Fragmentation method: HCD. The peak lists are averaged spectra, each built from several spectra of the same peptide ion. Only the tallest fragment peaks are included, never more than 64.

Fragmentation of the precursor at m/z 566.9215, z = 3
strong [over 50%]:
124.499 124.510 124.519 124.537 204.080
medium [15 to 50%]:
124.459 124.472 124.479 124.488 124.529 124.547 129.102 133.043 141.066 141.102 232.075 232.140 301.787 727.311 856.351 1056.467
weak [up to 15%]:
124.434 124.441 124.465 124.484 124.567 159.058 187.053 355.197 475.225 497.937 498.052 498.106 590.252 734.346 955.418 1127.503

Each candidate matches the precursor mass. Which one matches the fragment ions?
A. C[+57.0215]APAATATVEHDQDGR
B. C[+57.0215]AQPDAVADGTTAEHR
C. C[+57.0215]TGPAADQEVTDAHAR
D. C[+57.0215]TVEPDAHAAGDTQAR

A. Matched b and y ions stand at 10 for A, 4 for B, 1 for C and 1 for D.

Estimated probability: 99%
Explained peaks: a2 at 204.08, y2 at 232.14, b2 at 232.08, a1 at 133.04, y9 at 1056.47, y6 at 727.31, y7 at 856.35, y4 at 475.23, y8 at 955.42, y5 at 590.25, y10 at 1127.50, y14++ at 734.35